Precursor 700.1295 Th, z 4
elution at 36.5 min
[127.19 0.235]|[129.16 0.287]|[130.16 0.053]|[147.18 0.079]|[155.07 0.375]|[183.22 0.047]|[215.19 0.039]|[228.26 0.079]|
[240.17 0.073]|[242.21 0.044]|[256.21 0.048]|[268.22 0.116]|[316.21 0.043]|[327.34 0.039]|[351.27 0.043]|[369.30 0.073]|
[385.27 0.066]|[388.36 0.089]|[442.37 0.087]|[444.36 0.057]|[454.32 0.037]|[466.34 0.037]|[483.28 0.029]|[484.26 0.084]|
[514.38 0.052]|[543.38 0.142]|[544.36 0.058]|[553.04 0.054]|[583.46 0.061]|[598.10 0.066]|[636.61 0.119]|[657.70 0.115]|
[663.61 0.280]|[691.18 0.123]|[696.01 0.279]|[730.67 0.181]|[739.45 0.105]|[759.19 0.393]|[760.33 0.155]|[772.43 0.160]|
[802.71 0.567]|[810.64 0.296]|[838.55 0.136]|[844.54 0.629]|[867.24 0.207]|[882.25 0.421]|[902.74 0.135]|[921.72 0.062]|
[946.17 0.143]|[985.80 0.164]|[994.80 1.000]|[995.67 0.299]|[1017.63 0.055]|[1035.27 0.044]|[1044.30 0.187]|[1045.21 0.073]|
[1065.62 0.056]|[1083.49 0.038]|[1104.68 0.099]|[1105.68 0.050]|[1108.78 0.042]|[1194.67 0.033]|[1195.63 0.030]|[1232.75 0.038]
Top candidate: GPLTDVKVPSAESGGGLQSSAVKEDLKK (almost certain, 99%)
Explained intensity: 78%
Backbone bonds with an ion: 18 of 27
Protein: MICOS complex subunit Mic25 (Chchd6, Q91VN4)
Location: 100-127
Taxon: Mus musculus
Neutral mass: 2796.489 Da
Fragment ions: 994.80 is y20(2+); 844.54 is y25(3+); 802.71 is y16(2+); 882.25 is y26(3+) or b19-H2O(2+); 759.19 is y15(2+); 155.07 is b2; 810.64 is b8 or y24(3+); 129.16 is y1-H2O; 663.61 is y20(3+); 696.01 is precursor-H2O(4+); 127.19 is a2; 867.24 is y17(2+); 1044.30 is y21(2+); 730.67 is y14(2+); 985.80 is y20-H2O(2+); 772.43 is y23(3+); 946.17 is y19(2+); 902.74 is y18(2+); 268.22 is b3; 739.45 is y22(3+); 1104.68 is y10; 388.36 is y3; 484.26 is b5; 147.18 is y1; 240.17 is a3; 369.30 is b4; 598.10 is b12(2+); 583.46 is b6; 1065.62 is b11; 1017.63 is y9; 553.04 is y10(2+); 1105.68 is y10 M+1; 1035.27 is y21-H2O(2+); 351.27 is b4-H2O; 1232.75 is y11; 454.32 is b9(2+); 1194.67 is b12; 1195.63 is b12 M+1

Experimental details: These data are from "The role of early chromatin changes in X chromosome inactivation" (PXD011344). Organism(s): Mus musculus. Sample conditions: strain: TX1072 female embryonic stem cell line or derived clone; material: embryonic stem cell nuclear extract; extract: anti-FLAG immunoprecipitation, on-bead digest. Digestion: trypsin. MS instrument: Orbitrap Fusion | fragmentation: HCD. Low-resolution MS/MS; allow 0.5 m/z on fragment masses.